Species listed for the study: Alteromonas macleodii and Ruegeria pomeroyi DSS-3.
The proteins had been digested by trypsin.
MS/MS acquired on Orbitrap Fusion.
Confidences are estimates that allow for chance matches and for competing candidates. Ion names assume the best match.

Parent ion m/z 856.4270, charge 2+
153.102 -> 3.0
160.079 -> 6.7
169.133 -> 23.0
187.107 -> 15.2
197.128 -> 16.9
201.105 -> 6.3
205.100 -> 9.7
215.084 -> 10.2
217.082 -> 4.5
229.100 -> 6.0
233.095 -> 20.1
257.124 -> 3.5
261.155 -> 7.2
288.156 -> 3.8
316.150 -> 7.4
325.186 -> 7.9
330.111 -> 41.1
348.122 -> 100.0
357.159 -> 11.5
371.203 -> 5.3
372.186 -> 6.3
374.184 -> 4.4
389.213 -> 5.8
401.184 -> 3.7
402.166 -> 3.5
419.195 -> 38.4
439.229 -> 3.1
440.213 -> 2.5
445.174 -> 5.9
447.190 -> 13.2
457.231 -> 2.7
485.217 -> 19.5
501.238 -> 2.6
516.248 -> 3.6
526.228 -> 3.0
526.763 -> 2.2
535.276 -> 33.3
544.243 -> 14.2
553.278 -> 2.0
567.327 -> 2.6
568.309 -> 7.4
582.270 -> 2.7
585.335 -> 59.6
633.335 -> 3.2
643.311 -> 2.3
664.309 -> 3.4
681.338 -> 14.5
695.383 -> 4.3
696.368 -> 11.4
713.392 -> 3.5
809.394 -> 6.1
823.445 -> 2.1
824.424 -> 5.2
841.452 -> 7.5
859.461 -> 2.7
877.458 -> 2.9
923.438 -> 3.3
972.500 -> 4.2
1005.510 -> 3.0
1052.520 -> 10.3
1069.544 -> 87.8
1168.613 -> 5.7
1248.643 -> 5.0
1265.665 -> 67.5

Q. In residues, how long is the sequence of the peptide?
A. The peptide is 15 residues long.

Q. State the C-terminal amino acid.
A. K, that is, lysine.

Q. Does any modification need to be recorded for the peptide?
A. No, none to report.

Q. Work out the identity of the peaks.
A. 169.133 -> VP-CO internal, 197.128 -> VP internal, 201.105 -> PM-CO internal, 205.100 -> a2+, 215.084 -> b2-H2O+, 217.082 -> TD internal, 229.100 -> PM internal, 233.095 -> b2+, 257.124 -> QQ internal, 261.155 -> y2+, 316.150 -> TDV internal, 325.186 -> QPV internal, 330.111 -> b3-H2O+, 348.122 -> b3+, 357.159 -> PMQ internal, 371.203 -> y3-H2O+, 372.186 -> y3-NH3+, 389.213 -> y3+, 419.195 -> a4+, 439.229 -> PVQN internal, 447.190 -> b4+, 485.217 -> PMQQ internal, 516.248 -> a5+, 526.228 -> b5-H2O+, 526.763 -> y9-NH3++, 535.276 -> y9++, 544.243 -> b5+, 553.278 -> PVPMQ internal, 568.309 -> y5-NH3+, 582.270 -> PMQQP internal, 585.335 -> y5+, 633.335 -> y11++, 643.311 -> b6+, 681.338 -> PVPMQQ internal, 696.368 -> y6-NH3+, 713.392 -> y6+, 824.424 -> y7-NH3+, 841.452 -> y7+, 972.500 -> y8+, 1052.520 -> y9-NH3+, 1069.544 -> y9+, 1168.613 -> y10+, 1248.643 -> y11-NH3+, 1265.665 -> y11+

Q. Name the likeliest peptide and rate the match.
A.
1) MTDVPVPMQQPVQNK, probability 99%

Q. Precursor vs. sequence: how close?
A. Computed m/z 856.4289, giving -2.3 ppm error.

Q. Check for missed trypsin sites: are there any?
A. None present.